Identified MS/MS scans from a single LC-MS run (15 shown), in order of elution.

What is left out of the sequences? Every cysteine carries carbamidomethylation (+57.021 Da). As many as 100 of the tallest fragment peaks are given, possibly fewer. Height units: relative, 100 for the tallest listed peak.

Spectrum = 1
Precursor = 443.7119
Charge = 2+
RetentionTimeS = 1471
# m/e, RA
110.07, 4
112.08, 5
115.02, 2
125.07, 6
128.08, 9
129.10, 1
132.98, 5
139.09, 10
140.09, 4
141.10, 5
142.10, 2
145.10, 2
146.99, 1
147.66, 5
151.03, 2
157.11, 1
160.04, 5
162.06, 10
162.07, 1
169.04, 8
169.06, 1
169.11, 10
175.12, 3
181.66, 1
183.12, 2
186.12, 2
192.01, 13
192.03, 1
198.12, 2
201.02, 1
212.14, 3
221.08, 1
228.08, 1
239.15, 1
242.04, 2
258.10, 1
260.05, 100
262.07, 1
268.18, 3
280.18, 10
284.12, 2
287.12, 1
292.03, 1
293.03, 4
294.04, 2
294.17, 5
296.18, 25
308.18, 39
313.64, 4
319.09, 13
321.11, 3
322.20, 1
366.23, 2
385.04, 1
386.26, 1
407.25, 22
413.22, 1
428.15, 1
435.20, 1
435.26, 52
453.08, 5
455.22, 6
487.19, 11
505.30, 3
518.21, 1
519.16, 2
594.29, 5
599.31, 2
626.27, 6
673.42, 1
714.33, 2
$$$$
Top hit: TADWHTR
Conf.: 0.90
Close rivals: none
PTMs: none | Formula: C38H55N13O12 | Monoisotopic mass: 885.4093 Da | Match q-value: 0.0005 | Protein match: [Acyl-carrier-protein] phosphodiesterase PptH (pptH, I6YEE1) | Protein's organism: Mycobacterium tuberculosis
Identified fragments:
110.07: imm H
145.10: a2
157.11: y1-H2O
175.12: y1
413.22: y3
435.20: precursor-NH3^2
599.31: y4
714.33: y5

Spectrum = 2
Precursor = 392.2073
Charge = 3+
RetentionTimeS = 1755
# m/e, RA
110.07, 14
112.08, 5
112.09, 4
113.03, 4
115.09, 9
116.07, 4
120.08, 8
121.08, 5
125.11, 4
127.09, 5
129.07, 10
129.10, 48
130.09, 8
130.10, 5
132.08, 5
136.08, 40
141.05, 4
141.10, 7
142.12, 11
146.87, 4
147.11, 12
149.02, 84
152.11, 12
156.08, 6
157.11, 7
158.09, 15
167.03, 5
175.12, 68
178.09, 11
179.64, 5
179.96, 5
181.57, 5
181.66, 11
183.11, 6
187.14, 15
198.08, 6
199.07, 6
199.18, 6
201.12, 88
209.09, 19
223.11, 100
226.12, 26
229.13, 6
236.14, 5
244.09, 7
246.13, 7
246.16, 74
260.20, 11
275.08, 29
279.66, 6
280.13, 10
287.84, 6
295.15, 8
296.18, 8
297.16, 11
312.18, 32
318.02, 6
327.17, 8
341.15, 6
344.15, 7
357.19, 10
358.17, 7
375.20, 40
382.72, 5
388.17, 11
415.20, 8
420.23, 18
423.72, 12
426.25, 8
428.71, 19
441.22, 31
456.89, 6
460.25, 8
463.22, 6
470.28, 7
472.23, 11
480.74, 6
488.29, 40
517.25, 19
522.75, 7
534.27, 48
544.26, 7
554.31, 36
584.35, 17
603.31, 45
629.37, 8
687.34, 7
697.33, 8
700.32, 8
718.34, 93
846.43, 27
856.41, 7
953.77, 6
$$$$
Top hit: LTNKDDLEAR
Conf.: 0.99
Close rivals: none
PTMs: none | Formula: C48H83N15O19 | Monoisotopic mass: 1173.5990 Da | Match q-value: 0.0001 | Protein match: CRISPR system Cms endoribonuclease Csm3 (csm3, P9WJF9) | Protein's organism: Mycobacterium tuberculosis
Identified fragments:
112.09: imm R-NH3
157.11: y1-H2O
158.09: y1-NH3
175.12: y1
187.14: a2
229.13: y2-NH3
246.16: y2
344.15: int DDL
357.19: y3-H2O
375.20: y3
415.20: y7-NH3^2
423.72: y7^2
470.28: y4-H2O
472.23: y8-NH3^2
480.74: y8^2
488.29: y4
522.75: y9-NH3^2
603.31: y5
687.34: b6
700.32: y6-H2O
718.34: y6
846.43: y7

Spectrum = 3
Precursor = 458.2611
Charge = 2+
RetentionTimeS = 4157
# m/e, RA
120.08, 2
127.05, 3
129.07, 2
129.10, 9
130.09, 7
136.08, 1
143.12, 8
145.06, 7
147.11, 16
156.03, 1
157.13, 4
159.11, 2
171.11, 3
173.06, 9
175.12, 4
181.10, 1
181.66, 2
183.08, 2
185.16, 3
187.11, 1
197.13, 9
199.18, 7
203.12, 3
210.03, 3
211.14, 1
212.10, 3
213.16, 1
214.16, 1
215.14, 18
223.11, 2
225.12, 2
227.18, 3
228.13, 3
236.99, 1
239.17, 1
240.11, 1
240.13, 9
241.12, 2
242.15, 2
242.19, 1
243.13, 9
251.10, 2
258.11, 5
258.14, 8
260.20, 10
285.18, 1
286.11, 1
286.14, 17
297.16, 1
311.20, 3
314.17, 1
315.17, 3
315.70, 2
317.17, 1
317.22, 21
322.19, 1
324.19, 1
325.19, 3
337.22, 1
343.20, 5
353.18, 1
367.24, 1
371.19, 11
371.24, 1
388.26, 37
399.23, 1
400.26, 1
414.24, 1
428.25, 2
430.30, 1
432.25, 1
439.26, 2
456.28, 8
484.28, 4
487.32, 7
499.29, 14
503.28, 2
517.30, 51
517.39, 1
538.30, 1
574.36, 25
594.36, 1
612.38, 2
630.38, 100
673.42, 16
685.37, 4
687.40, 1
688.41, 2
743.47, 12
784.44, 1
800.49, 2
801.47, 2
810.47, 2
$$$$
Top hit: DGLLEAGLK
Conf.: 0.99
Close rivals: none
PTMs: none | Formula: C40H70N10O14 | Monoisotopic mass: 914.5073 Da | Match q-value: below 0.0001 | Protein match: DNA gyrase subunit B (gyrB, P9WG45) | Protein's organism: Mycobacterium tuberculosis
Identified fragments:
129.07: int AG
129.10: y1-H2O
130.09: y1-NH3
143.12: int GL-CO
145.06: a2
147.11: y1
171.11: int GL
173.06: b2
199.18: int LL-CO
215.14: int LE-CO
225.12: int LE-H2O
227.18: int LL
242.15: int AGL
242.19: y2-H2O
243.13: int LE
258.11: int EAG
258.14: a3
260.20: y2
286.14: b3
314.17: int LEA
315.70: y6^2
317.22: y3
371.19: int LEAG
388.26: y4
399.23: b4
499.29: y5-H2O
517.30: y5
612.38: y6-H2O
630.38: y6
743.47: y7
800.49: y8

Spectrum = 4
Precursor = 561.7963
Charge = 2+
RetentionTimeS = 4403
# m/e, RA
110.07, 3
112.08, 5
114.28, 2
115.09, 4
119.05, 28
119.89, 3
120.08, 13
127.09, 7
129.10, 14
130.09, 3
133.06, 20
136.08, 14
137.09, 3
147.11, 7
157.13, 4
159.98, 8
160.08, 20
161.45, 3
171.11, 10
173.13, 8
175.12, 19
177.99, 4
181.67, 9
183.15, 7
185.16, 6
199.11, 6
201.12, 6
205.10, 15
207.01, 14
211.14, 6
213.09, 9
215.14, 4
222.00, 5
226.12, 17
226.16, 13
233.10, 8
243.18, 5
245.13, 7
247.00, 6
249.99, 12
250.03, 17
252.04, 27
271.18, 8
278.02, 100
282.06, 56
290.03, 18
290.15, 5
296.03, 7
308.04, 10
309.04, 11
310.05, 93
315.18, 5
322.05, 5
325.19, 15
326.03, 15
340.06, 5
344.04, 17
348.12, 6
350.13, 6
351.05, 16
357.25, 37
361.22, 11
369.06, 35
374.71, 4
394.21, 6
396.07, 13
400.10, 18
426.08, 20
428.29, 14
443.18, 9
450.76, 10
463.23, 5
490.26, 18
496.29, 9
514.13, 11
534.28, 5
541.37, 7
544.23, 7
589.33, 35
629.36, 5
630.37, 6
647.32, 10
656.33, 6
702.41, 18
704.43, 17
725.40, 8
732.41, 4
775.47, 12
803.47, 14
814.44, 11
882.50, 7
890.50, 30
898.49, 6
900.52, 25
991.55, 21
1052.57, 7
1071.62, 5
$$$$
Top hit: MTDAYLAPLK
Conf.: 0.90
Close rivals: none
PTMs: none | Formula: C51H83N11O15S | Monoisotopic mass: 1121.5791 Da | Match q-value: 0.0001 | Protein match: Uncharacterized membrane protein Rv3835 (Rv3835, P9WKW5) | Protein's organism: Mycobacterium tuberculosis
Identified fragments:
129.10: y1-H2O
130.09: y1-NH3
136.08: imm Y
147.11: y1
205.10: a2
233.10: b2
348.12: b3
357.25: y3
428.29: y4
541.37: y5
704.43: y6
775.47: y7
890.50: y8
991.55: y9

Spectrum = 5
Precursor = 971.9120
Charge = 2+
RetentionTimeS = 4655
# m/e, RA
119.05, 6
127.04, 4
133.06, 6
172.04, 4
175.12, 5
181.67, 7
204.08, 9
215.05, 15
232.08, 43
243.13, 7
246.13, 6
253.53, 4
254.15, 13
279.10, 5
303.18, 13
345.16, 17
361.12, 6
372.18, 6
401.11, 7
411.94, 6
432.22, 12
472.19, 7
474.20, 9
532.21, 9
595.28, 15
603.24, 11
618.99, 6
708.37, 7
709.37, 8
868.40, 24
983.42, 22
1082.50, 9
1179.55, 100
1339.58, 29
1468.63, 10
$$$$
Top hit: ACIEECPVDCIYEGAR as its M+1 isotope
Conf.: 0.90
Close rivals: none
PTMs: only the fixed ones | Formula: C79H124N22O29S3 | Monoisotopic mass: 1940.8067 Da
Identified fragments:
175.12: y1
204.08: a2
232.08: b2
243.13: int IE
303.18: y3
345.16: b3
372.18: int IEE
432.22: y4
472.19: int CPVD
474.20: b4
532.21: int CIEE
595.28: y5
603.24: b5
708.37: y6
709.37: y6 iso1
868.40: y7
983.42: y8
1082.50: y9
1179.55: y10
1339.58: y11
1468.63: y12

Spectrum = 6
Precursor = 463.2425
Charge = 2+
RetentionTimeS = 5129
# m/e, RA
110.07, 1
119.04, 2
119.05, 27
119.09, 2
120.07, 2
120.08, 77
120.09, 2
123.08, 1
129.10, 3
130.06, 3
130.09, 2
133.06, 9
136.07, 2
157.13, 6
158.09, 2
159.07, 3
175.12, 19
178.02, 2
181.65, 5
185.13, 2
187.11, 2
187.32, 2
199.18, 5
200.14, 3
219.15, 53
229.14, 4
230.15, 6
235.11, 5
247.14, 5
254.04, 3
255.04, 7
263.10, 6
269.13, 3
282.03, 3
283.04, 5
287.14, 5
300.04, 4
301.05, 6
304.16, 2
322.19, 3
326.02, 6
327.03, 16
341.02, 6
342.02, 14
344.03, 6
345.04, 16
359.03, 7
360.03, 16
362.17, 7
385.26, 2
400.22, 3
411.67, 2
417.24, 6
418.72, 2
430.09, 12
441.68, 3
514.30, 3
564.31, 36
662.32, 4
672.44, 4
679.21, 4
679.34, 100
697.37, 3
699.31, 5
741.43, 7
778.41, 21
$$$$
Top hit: FVDFLER
Conf.: 0.99
Close rivals: none
PTMs: none | Formula: C44H64N10O12 | Monoisotopic mass: 924.4705 Da | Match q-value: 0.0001 | Protein match: Esterase LipC (lipC, P96402) | Protein's organism: Mycobacterium tuberculosis
Identified fragments:
120.08: imm F
158.09: y1-NH3
175.12: y1
219.15: a2
235.11: int DF-CO
247.14: b2
263.10: int DF
287.14: y2-NH3
304.16: y2
362.17: b3
400.22: y3-NH3
417.24: y3
564.31: y4
662.32: y5-NH3
679.34: y5
778.41: y6

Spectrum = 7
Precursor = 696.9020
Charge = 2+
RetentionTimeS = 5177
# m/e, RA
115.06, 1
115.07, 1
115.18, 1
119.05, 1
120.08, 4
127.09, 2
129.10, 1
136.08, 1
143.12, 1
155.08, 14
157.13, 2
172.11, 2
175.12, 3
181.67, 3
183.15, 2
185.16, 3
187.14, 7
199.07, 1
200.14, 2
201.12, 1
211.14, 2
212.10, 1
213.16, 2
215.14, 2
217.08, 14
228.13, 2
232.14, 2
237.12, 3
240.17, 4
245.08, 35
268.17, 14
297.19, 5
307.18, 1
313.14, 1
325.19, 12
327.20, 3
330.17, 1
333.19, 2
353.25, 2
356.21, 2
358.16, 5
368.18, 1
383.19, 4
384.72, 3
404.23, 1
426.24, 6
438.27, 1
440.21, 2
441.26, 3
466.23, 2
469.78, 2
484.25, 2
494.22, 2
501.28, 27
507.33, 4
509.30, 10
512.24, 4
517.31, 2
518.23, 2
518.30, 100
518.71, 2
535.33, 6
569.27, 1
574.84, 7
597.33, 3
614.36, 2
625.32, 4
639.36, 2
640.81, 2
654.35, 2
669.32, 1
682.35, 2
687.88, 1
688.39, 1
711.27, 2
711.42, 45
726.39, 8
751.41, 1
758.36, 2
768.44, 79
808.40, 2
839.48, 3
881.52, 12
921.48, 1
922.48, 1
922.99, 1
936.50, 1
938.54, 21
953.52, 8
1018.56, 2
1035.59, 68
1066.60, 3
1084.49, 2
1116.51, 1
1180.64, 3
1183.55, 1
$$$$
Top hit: VLNLNISNVPGPR
Conf.: 0.90
Close rivals: none
PTMs: none | Formula: C61H105N19O18 | Monoisotopic mass: 1391.7885 Da | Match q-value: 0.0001 | Protein match: Putative diacyglycerol O-acyltransferase Rv0221 (Rv0221, P9WKB7) | Protein's organism: Mycobacterium tuberculosis
Identified fragments:
175.12: y1
185.16: a2
213.16: b2
327.20: b3
426.24: y4
639.36: y6
688.39: precursor-NH3^2
726.39: y7
839.48: y8
953.52: y9
1066.60: y10
1180.64: y11
Further peaks fit a co-eluting peptide: DELPGLGPLPATGR (2+, m/z 696.88): b2 245.08, y3 333.19, b3 358.16, y4 404.23, y5 501.28, b5 512.24, y6 614.36, b6 625.32, y7 711.42, y8 768.44, y9 881.52, y10 938.54, y11 1035.59

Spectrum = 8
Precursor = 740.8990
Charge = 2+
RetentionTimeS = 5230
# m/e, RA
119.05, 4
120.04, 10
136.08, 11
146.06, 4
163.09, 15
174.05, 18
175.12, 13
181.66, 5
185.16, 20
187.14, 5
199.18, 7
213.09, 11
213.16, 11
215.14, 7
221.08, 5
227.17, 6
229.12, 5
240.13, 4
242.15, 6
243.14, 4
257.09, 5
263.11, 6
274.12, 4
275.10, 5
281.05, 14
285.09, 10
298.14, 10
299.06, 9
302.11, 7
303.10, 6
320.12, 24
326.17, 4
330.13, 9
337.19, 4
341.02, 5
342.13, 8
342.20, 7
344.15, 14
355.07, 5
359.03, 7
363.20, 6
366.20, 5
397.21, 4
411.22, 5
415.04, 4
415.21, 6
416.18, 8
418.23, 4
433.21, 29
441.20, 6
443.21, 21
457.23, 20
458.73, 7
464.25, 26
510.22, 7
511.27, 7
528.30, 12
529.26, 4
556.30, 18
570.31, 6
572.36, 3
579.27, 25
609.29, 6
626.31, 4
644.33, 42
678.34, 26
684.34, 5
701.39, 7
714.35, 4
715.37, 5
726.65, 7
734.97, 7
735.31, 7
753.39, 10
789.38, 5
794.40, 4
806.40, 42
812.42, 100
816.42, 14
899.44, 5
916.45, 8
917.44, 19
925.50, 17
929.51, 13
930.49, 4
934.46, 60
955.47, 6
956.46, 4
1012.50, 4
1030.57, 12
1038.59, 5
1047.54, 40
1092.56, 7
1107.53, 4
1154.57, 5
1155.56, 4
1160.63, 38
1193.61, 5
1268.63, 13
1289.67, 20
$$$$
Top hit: IVDDLLPAPEDVGK
Conf.: 0.99
Close rivals: none
PTMs: none | Formula: C66H109N15O23 | Monoisotopic mass: 1479.7821 Da | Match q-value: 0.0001 | Protein match: Phenolphthiocerol/phthiocerol polyketide synthase subunit B (ppsB, P9WQE5) | Protein's organism: Mycobacterium tuberculosis
Identified fragments:
185.16: a2
213.16: b2
298.14: int APE
330.13: int VDD
342.13: int PED
342.20: int DLL
344.15: int DDL
418.23: y4
441.20: int PEDV
443.21: b4
457.23: int DDLL
510.22: int PAPED
528.30: a5
529.26: y5-H2O
556.30: b5
609.29: int PAPEDV
626.31: y6-H2O
644.33: y6
715.37: y7
794.40: y8-H2O
812.42: y8
925.50: y9
1038.59: y10
1268.63: y12

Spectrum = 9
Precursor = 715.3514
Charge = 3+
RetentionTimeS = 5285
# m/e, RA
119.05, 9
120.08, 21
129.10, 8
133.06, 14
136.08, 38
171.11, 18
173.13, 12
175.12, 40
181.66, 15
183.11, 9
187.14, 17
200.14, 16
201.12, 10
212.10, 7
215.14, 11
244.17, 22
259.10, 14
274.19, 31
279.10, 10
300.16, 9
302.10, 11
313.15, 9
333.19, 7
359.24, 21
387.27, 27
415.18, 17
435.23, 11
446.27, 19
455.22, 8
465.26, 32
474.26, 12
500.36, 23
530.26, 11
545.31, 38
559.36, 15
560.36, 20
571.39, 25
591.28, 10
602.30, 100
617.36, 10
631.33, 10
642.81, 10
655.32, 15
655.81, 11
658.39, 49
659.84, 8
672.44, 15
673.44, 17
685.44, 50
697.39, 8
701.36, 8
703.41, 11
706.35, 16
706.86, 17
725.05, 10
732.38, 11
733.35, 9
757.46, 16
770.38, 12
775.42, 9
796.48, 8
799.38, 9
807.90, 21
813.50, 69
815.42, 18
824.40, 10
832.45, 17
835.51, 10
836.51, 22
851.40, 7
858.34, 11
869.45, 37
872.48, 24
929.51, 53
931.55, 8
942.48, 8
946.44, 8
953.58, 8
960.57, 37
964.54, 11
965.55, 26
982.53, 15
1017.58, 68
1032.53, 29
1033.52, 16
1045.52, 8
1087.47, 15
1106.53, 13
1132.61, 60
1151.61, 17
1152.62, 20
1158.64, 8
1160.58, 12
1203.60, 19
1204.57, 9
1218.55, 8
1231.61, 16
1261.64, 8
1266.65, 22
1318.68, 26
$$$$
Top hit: SNGVTAPNTAAQCDVIADALR
Conf.: 0.99
Close rivals: none
PTMs: only the fixed ones | Formula: C87H146N28O33S | Monoisotopic mass: 2143.0328 Da | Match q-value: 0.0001 | Protein match: Phenolphthiocerol/phthiocerol polyketide synthase subunit B (ppsB, P9WQE5) | Protein's organism: Mycobacterium tuberculosis
Identified fragments:
175.12: y1
259.10: b3
359.24: y3
474.26: y4
530.26: b6
545.31: y5
642.81: y12-H2O^2
658.39: y6
757.46: y7
799.38: y15-NH3^2
807.90: y15^2
824.40: b9-H2O
872.48: y8
1032.53: y9
1160.58: y10
1231.61: y11

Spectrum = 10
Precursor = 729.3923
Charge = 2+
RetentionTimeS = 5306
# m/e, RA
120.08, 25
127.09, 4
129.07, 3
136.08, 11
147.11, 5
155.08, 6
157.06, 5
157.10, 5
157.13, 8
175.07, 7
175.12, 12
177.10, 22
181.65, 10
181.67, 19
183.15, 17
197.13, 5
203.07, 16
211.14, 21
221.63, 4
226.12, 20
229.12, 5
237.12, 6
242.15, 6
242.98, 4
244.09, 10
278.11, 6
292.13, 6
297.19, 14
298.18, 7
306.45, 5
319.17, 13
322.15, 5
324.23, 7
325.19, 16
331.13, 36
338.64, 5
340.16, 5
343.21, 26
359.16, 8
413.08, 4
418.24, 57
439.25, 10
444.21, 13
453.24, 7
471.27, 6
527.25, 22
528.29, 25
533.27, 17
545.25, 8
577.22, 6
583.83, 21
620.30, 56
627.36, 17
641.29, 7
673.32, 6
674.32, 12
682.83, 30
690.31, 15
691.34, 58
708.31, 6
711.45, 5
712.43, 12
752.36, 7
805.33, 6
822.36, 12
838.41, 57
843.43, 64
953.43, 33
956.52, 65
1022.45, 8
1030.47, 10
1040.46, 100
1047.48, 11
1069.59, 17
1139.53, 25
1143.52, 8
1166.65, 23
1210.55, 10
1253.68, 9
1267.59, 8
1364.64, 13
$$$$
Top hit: GFSPLLDTVGQPAR
Conf.: 0.99
Close rivals: none
PTMs: none | Formula: C65H104N18O20 | Monoisotopic mass: 1456.7674 Da | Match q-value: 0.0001 | Protein match: Multidomain regulatory protein Rv1364c (Rv1364c, P9WLZ7) | Protein's organism: Mycobacterium tuberculosis
Identified fragments:
120.08: imm F
175.12: y1
177.10: a2
292.13: b3
298.18: int SPL
324.23: int PLL
343.21: y3
439.25: int PLLD
471.27: y4
528.29: y5
583.83: y11^2
627.36: y6
843.43: y8
956.52: y9
1069.59: y10
1166.65: y11
1253.68: y12

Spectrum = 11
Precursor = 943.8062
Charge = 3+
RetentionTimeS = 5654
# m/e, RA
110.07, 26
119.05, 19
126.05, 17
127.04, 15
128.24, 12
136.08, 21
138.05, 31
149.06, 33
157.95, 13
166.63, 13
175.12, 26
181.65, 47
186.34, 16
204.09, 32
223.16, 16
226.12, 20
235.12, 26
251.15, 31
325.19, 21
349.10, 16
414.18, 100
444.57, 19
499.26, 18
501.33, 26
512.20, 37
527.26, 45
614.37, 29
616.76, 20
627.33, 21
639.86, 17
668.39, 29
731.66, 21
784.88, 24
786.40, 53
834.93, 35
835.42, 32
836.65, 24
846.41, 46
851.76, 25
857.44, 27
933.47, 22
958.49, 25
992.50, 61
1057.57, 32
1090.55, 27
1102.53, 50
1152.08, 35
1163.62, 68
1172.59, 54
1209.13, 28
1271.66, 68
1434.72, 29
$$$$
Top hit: FEHLVGYPFAPHYVDVTAGDTQPLR
Conf.: 0.99
Close rivals: none
PTMs: none | Formula: C132H189N33O37 | Monoisotopic mass: 2828.3922 Da | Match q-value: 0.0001 | Protein match: Haloalkane dehalogenase 1 (dhmA1, P9WMS3) | Protein's organism: Mycobacterium tuberculosis
Identified fragments:
110.07: imm H
136.08: imm Y
175.12: y1
223.16: int HL-CO
226.12: int QP
235.12: int PH
251.15: int HL
414.18: b3
527.26: b4
614.37: y5
627.33: y12-H2O^2
786.40: y7
834.93: y15^2
846.41: b7
857.44: y8
958.49: y9
992.50: y18^2
1057.57: y10
1090.55: b9
1102.53: y20^2
1152.08: y21^2
1172.59: y11
1271.66: y12
1434.72: y13

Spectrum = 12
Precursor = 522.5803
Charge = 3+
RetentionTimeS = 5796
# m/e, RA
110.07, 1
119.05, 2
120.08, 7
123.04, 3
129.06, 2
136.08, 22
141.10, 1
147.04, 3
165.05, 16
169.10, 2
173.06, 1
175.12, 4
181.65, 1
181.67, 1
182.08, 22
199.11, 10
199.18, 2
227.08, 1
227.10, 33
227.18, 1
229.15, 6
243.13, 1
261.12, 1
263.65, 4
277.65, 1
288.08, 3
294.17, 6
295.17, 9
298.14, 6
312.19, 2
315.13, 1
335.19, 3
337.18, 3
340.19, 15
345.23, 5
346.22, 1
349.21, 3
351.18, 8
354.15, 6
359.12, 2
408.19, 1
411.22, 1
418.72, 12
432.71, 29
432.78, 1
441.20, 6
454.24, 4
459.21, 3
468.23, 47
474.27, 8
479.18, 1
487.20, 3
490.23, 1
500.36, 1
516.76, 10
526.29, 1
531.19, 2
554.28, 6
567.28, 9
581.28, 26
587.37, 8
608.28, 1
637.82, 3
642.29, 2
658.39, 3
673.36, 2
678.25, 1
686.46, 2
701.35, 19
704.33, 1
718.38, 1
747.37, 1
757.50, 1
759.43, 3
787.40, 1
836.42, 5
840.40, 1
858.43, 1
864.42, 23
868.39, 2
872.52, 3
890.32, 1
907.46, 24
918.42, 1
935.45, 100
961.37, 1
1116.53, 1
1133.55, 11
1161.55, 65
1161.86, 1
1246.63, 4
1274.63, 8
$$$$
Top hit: SPADCFETALEAVR
Conf.: 0.90
Close rivals: none
PTMs: only the fixed ones | Formula: C66H104N18O24S | Monoisotopic mass: 1564.7192 Da | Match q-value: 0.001 | Protein match: 2-oxoglutarate oxidoreductase subunit KorA (korA, O53182) | Protein's organism: Mycobacterium tuberculosis
Identified fragments:
120.08: imm F
175.12: y1
345.23: y3
474.27: y4
531.19: b5
658.39: y6
678.25: b6
759.43: y7
890.32: b8-H2O
961.37: b9-H2O

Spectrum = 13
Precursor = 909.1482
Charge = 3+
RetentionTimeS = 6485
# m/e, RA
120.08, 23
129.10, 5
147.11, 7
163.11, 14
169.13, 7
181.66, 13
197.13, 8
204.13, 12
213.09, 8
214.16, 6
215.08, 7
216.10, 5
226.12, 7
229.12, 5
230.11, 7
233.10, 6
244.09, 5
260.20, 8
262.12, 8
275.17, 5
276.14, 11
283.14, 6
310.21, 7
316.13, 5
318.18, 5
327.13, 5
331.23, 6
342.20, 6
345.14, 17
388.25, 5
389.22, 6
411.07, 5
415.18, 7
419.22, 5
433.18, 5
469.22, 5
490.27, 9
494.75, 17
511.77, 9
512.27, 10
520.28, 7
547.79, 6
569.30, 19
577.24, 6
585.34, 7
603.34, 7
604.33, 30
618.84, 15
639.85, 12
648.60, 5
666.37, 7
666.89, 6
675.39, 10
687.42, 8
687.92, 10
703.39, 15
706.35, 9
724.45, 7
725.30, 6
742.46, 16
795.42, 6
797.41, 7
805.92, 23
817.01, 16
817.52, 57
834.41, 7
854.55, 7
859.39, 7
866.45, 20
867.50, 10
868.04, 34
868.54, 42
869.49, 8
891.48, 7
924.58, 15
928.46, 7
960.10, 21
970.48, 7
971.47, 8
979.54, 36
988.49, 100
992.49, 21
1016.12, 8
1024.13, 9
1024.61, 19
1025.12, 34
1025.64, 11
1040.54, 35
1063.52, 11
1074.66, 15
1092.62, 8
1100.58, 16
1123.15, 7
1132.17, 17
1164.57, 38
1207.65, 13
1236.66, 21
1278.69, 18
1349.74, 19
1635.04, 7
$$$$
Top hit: RPDLDLTGTAPVLFQIPGGAWTTGNK
Conf.: 0.90
Close rivals: none
PTMs: none | Formula: C123H193N33O37 | Monoisotopic mass: 2724.4235 Da | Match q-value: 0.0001 | Protein match: Probable carboxylic ester hydrolase LipM (lipM, Q50681) | Protein's organism: Mycobacterium tuberculosis
Identified fragments:
120.08: imm F
129.10: y1-H2O
147.11: y1
230.11: int GTA
283.14: int PGGA
310.21: int PVL
318.18: y3
342.20: int LDL
389.22: int LFQ
419.22: y4
469.22: int PGGAW
494.75: y10^2
511.77: b10-H2O^2
512.27: b10-H2O^2 iso1
520.28: y5
569.30: b11^2
585.34: int PVLFQ
618.84: b12^2
666.37: b13-H2O^2
675.39: b13^2
706.35: y6
834.41: y8
869.49: b16^2
970.48: y10-H2O
971.47: y10-NH3
988.49: y10
1040.54: b10
1236.66: b12
1349.74: b13

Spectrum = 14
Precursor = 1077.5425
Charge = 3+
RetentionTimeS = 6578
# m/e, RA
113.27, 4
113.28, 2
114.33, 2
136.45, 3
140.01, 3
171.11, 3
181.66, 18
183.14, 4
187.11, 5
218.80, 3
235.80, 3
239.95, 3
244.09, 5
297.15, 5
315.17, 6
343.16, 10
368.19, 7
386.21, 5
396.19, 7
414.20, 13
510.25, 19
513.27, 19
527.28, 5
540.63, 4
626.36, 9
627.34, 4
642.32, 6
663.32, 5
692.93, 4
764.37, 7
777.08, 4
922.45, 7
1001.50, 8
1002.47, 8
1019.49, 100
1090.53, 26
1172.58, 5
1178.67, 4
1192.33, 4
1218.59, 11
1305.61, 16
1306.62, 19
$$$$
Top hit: GADVAVLDTTTGALIDVVDVSQAPGTTTQCVR
Conf.: 0.90
Close rivals: none
PTMs: only the fixed ones | Formula: C135H228N38O51S | Monoisotopic mass: 3229.6136 Da | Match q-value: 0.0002 | Protein match: Seven-bladed beta-propeller protein Rv1057 (Rv1057, O53405) | Protein's organism: Mycobacterium tuberculosis
Identified fragments:
171.11: int VA
187.11: int VS
244.09: b3
297.15: int QAP
315.17: a4
343.16: b4
386.21: a5
396.19: b5-H2O
414.20: b5
510.25: y9^2
513.27: b6
626.36: b7
663.32: y5
764.37: y6
922.45: y8
1002.47: y9-NH3
1019.49: y9
1090.53: y10
1172.58: b13
1218.59: y11
1305.61: y12
1306.62: y12 iso1

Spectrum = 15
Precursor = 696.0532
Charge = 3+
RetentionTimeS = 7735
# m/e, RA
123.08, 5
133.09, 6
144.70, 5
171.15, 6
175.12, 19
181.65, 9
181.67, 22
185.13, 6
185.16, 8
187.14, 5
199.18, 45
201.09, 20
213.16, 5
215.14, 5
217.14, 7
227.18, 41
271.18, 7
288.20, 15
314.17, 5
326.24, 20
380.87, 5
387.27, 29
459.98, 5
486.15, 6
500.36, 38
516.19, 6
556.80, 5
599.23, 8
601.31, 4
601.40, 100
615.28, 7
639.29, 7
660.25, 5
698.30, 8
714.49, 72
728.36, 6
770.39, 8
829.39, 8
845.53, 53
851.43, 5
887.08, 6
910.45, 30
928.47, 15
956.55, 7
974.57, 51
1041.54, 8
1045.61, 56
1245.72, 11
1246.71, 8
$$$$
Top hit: ILVVDDDASLAEMLTIVLR
Conf.: 0.99
Close rivals: none
PTMs: none | Formula: C92H160N22O30S | Monoisotopic mass: 2085.1391 Da | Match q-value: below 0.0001 | Protein match: DNA-binding response regulator MtrA (mtrA, P9WGM7) | Protein's organism: Mycobacterium tuberculosis
Identified fragments:
175.12: y1
185.13: int LA
187.14: int LT-CO
199.18: a2
201.09: int AE
215.14: int LT
227.18: b2
271.18: y2-NH3
288.20: y2
314.17: int VVD
326.24: b3
387.27: y3
500.36: y4
601.40: y5
714.49: y6
770.39: b7
845.53: y7
910.45: b9-H2O
928.47: b9
974.57: y8
1041.54: b10
1045.61: y9
1245.72: y11

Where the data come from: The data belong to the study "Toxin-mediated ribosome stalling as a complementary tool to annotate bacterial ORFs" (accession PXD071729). Taxonomy: Mycobacterium tuberculosis H37Rv. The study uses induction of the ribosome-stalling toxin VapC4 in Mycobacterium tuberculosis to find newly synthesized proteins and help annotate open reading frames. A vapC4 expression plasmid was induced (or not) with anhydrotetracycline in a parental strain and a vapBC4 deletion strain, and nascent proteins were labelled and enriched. Protein cleavage by trypsin. Instrument used: Orbitrap Eclipse.